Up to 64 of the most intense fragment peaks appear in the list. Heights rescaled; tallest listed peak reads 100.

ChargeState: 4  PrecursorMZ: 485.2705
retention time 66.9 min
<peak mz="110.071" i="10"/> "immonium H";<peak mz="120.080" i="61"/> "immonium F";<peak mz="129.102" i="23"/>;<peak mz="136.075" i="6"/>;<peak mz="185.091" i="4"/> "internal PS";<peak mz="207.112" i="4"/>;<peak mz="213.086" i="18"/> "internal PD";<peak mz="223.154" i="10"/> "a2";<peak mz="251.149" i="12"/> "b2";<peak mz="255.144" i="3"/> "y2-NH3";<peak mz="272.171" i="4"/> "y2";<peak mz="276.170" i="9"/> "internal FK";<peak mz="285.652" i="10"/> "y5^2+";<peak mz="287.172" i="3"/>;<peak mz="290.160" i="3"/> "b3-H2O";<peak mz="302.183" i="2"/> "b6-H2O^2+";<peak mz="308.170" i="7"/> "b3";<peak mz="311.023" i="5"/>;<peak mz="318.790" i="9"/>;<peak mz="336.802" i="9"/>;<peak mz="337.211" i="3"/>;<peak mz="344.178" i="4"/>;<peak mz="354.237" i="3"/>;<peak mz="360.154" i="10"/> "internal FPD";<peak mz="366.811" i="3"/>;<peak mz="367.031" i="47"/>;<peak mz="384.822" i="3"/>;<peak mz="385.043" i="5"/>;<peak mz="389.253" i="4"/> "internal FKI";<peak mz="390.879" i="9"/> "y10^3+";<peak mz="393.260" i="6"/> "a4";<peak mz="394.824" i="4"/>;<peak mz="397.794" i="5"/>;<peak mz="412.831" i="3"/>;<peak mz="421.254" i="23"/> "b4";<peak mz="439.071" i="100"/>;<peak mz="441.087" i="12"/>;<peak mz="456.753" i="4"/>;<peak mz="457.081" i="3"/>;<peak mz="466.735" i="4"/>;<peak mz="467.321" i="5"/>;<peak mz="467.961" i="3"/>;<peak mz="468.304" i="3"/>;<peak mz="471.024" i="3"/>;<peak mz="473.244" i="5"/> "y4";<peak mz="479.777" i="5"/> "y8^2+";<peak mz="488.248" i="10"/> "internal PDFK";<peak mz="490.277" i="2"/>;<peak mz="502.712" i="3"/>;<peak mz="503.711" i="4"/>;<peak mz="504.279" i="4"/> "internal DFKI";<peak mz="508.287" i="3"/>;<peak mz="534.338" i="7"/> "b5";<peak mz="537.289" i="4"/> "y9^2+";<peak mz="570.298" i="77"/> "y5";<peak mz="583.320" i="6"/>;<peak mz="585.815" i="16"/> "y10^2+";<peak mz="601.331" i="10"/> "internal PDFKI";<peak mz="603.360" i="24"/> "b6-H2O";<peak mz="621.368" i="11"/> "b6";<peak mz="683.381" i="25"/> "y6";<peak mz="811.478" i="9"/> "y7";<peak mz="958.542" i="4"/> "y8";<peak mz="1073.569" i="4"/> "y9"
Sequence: HIGIISFPDFKIPSNPR (very high)
PTMs: none
Formula: C91H140N24O23
Share of listed intensity explained: 59%
Protein's organism: Homo sapiens
Order not shown by the fragments: H1-I2, S14-N15, P16-R17

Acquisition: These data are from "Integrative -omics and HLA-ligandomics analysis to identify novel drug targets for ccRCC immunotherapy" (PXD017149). The sample was taken from Homo sapiens. The sample: material: tumor tissue; clinical group: clear cell renal cell carcinoma; extract: HLA class II peptides (Tü39 and L243 immunoprecipitation). Sample preparation did not include digestion with a protease. Acquired on LTQ Orbitrap with HCD.